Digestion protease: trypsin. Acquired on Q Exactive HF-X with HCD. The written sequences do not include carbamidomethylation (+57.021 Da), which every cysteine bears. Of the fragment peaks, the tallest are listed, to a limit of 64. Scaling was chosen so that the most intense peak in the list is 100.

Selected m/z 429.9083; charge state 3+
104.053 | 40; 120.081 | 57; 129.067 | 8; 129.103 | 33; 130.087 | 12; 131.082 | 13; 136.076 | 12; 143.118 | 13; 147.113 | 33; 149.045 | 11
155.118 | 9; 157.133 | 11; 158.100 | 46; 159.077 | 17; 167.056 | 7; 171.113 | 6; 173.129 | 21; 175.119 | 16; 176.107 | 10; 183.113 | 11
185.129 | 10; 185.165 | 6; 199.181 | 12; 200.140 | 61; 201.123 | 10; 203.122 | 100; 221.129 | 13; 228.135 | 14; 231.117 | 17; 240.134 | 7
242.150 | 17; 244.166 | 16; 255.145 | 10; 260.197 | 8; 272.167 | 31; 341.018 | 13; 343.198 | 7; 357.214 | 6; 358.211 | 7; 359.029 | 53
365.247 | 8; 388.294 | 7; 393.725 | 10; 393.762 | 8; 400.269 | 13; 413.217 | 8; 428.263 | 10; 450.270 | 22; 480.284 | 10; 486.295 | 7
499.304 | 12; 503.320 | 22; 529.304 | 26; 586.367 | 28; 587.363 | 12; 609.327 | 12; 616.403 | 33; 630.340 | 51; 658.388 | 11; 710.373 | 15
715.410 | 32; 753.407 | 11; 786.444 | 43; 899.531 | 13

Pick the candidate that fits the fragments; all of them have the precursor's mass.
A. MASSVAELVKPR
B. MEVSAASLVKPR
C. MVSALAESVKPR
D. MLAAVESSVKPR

Answer: C

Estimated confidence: very high
Labelled peaks:
  203.122 a2
  786.444 y7
  104.053 imm M
  715.410 y6
  586.367 y5
  529.304 y10^2
  450.270 y8^2
  231.117 b2
  175.119 y1
  899.531 y8
  400.269 y3
  255.145 y2-NH3
  393.725 y7^2
  358.211 y6^2
  343.198 int. SALA